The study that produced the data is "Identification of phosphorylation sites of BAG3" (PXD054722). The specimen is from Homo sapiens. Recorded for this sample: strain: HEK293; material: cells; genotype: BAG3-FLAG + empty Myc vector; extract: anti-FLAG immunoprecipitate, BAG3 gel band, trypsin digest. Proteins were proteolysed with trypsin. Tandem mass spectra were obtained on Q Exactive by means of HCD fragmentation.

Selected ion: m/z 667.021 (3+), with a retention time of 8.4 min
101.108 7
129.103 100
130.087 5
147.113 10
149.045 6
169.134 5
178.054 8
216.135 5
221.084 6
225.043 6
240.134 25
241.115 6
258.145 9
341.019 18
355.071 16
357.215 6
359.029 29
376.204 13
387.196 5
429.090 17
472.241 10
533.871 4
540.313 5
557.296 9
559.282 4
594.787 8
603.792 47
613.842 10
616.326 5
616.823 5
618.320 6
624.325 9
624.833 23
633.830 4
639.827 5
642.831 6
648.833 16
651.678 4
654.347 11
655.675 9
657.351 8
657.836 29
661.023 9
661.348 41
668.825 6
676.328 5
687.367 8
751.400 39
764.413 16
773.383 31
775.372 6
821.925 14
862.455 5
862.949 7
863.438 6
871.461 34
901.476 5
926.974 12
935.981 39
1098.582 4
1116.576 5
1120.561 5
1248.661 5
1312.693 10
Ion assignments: no assignments
Proposed peptide: unknown